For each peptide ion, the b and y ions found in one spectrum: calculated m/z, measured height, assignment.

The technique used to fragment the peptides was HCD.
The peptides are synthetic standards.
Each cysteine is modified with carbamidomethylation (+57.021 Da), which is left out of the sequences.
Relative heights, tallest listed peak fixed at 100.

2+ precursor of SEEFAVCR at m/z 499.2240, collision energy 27
(175.119,7) = y1;
(217.082,98) = b2;
(253.131,4) = y4^2;
(326.665,3) = y5^2;
(335.150,33) = y2;
(346.124,38) = b3;
(391.187,2) = y6^2;
(434.218,40) = y3;
(493.193,4) = b4;
(505.255,75) = y4;
(564.230,3) = b5;
(652.324,84) = y5;
(781.366,100) = y6;
(910.409,1) = y7

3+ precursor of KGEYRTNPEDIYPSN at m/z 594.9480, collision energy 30
(133.061,35) = y1;
(220.093,19) = y2;
(315.166,2) = b3;
(317.146,93) = y3;
(480.209,4) = y4;
(538.262,6) = b9^2;
(595.775,100) = b10^2;
(652.318,97) = b11^2;
(733.849,66) = b12^2;
(734.839,13) = y12^2;
(782.376,2) = b13^2;
(825.892,5) = b14^2;
(849.421,4) = b7;
(1190.544,7) = b10;
(1303.628,7) = b11;
(1466.691,1) = b12

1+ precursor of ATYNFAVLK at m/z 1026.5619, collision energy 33
(147.113,34) = y1;
(173.092,17) = b2;
(260.197,57) = y2;
(336.155,11) = b3;
(359.265,51) = y3;
(430.302,73) = y4;
(450.198,62) = b4;
(577.371,45) = y5;
(597.267,100) = b5;
(668.304,66) = b6;
(691.414,21) = y6;
(767.372,27) = b7;
(854.477,13) = y7;
(880.456,4) = b8

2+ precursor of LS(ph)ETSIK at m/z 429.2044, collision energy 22
(147.113,30) = y1;
(260.197,6) = y2;
(281.090,23) = b2;
(347.229,12) = y3;
(410.132,2) = b3;
(448.277,27) = y4;
(577.319,52) = y5;
(598.212,1) = b5;
(744.318,100) = y6

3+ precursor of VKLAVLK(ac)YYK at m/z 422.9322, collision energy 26
(147.113,18) = y1;
(228.171,6) = b2;
(237.123,5) = y3^2;
(310.176,33) = y2;
(312.726,2) = b6^2;
(322.176,12) = y4^2;
(341.255,2) = b3;
(378.718,21) = y5^2;
(412.292,27) = b4;
(428.252,3) = y6^2;
(473.239,59) = y3;
(511.360,43) = b5;
(584.360,16) = y9^2;
(624.444,14) = b6;
(643.345,100) = y4;
(756.429,49) = y5;
(794.550,7) = b7;
(855.497,6) = y6;
(926.535,8) = y7;
(957.613,2) = b8;
(1039.619,2) = y8

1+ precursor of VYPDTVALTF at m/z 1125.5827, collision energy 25
(263.139,9) = b2;
(267.134,7) = y2;
(360.192,1) = b3;
(380.218,3) = y3;
(451.255,4) = y4;
(475.219,6) = b4;
(550.324,5) = y5;
(576.266,39) = b5;
(651.371,5) = y6;
(675.335,88) = b6;
(746.372,91) = b7;
(859.456,95) = b8;
(863.451,100) = y8;
(960.504,33) = b9;
(1026.514,6) = y9

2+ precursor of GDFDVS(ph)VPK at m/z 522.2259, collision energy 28
(147.113,19) = y1;
(173.056,38) = b2;
(244.166,100) = y2;
(320.124,11) = b3;
(343.234,8) = y3;
(435.151,15) = b4;
(436.202,58) = y7^2;
(510.232,33) = y4;
(534.219,6) = b5;
(609.301,19) = y5;
(724.328,65) = y6;
(871.396,28) = y7

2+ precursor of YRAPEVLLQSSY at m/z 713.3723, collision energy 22
(182.081,32) = y1;
(269.113,44) = y2;
(320.172,6) = b2;
(356.145,52) = y3;
(391.209,8) = b3;
(415.232,15) = b7^2;
(471.774,32) = b8^2;
(484.204,45) = y4;
(535.803,48) = b9^2;
(579.319,44) = b10^2;
(597.288,29) = y5;
(617.304,13) = b5;
(622.835,19) = b11^2;
(710.372,18) = y6;
(716.373,48) = b6;
(809.440,5) = y7;
(829.457,87) = b7;
(942.541,100) = b8;
(1035.536,5) = y9;
(1070.599,94) = b9;
(1106.573,6) = y10;
(1157.631,35) = b10;
(1244.663,10) = b11

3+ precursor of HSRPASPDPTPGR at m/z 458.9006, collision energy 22
(264.150,14) = y5^2;
(370.190,7) = y7^2;
(424.704,100) = b8^2;
(527.294,57) = y5;
(619.318,21) = y12^2